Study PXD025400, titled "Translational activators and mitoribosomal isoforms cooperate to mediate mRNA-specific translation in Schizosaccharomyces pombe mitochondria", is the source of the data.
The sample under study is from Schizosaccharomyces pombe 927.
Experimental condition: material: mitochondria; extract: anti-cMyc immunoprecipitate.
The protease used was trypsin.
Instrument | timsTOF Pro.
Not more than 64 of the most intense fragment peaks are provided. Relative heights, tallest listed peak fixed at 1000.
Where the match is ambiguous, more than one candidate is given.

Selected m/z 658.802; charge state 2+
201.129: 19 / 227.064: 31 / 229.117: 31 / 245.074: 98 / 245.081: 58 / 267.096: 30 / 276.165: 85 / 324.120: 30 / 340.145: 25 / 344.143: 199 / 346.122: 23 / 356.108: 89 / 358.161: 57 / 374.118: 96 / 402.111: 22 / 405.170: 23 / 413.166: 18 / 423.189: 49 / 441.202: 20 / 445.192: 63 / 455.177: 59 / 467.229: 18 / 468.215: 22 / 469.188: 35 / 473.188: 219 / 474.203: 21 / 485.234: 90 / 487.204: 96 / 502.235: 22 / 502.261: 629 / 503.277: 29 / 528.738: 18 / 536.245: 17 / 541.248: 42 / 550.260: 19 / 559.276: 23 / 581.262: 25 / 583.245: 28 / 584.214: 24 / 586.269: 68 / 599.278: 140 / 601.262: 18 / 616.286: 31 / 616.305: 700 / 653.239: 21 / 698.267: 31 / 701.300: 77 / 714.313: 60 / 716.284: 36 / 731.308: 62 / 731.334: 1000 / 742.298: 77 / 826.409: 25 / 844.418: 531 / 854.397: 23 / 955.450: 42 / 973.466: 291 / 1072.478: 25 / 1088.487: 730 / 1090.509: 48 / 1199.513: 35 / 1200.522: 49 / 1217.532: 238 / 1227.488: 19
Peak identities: [(229.117, "b2"), (276.165, "y2"), (344.143, "b3"), (356.108, "internal EDE-H2O"), (358.161, "internal DEL"), (374.118, "internal EDE"), (445.192, "a4"), (455.177, "b4-H2O"), (473.188, "b4"), (485.234, "y4-NH3"), (487.204, "internal EDEL"), (502.261, "y4"), (586.269, "b5"), (599.278, "y5-NH3"), (616.305, "y5"), (701.300, "b6"), (714.313, "y6-NH3"), (731.334, "y6"), (826.409, "y7-H2O"), (844.418, "y7"), (955.450, "y8-H2O"), (973.466, "y8"), (1088.487, "y9"), (1199.513, "y10-H2O"), (1200.522, "y10-NH3"), (1217.532, "y10")]
Best match: VEDELDNPETR
Reliability: confident, 99%
Intensity explained: 83%
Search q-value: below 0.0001
Protein: Mitochondrial import inner membrane translocase subunit tim44 (tim44, O60084)
Residues: 401-411
Species: Schizosaccharomyces pombe